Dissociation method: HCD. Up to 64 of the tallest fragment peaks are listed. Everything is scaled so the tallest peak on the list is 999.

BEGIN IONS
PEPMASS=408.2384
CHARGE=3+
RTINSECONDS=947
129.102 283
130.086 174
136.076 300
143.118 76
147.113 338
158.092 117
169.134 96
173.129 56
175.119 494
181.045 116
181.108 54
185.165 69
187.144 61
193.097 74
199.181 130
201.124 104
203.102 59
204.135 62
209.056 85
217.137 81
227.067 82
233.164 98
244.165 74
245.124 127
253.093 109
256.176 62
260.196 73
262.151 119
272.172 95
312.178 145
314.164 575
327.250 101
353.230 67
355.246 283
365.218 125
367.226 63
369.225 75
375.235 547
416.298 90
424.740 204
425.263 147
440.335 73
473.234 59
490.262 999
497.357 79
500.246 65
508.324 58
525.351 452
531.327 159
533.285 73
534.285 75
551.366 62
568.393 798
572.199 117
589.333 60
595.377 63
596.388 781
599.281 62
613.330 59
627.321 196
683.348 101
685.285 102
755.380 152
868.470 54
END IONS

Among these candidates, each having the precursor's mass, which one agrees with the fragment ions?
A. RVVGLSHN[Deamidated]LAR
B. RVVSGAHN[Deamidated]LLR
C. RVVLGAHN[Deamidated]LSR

RVVLGAHN[Deamidated]LSR, option C.

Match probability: 99%
Ion assignments: [(490.262, "y4"), (568.393, "a6"), (596.388, "b6"), (314.164, "y5^2"), (375.235, "y3"), (175.119, "y1"), (525.351, "b5"), (355.246, "b3"), (424.740, "b8^2"), (627.321, "y5"), (755.380, "y7"), (245.124, "y2-NH3"), (262.151, "y2"), (158.092, "y1-NH3"), (253.093, "int. HN[Deamidated]"), (201.124, "int. LS"), (327.250, "a3"), (497.357, "a5"), (367.226, "b7^2"), (256.176, "b2"), (473.234, "y4-NH3"), (508.324, "b5-NH3"), (173.129, "int. LS-CO"), (868.470, "y8")]